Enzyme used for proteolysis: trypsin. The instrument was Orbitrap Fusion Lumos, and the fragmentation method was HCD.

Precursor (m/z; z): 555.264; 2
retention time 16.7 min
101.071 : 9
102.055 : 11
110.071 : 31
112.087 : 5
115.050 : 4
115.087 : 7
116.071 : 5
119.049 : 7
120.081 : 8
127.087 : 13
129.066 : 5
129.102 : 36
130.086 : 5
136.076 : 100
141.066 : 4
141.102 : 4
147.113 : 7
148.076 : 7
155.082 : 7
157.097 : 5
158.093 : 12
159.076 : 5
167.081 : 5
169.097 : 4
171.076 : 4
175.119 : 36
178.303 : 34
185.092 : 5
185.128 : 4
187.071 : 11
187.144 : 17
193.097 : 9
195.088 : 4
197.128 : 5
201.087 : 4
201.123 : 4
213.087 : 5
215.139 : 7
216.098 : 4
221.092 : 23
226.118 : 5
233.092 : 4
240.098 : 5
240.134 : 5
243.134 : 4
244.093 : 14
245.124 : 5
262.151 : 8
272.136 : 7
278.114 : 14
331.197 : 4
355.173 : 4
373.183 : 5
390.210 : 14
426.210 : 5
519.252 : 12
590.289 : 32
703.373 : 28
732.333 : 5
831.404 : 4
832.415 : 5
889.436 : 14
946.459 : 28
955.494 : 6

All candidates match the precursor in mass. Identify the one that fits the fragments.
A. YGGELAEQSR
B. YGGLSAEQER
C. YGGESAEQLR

A
Ion types: b and y; matched: 11 for A, 6 for B and 7 for C.

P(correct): 0.99
Labelled peaks:
ion	m/z
Q immonium	101.071
E immonium	102.055
R-NH3 immonium	112.087
int GG	115.050
Y immonium	136.076
y_1-NH3	158.093
int GE-CO	159.076
y_1	175.119
int LA	185.128
int GE	187.071
a_2	193.097
int AE	201.087
int EL-CO	215.139
int QS	216.098
b_2	221.092
int EL	243.134
int GGE	244.093
y_2-NH3	245.124
y_2	262.151
b_3	278.114
y_3-NH3	373.183
y_3	390.210
y_4	519.252
y_5	590.289
y_6	703.373
y_7	832.415
y_8	889.436
y_9	946.459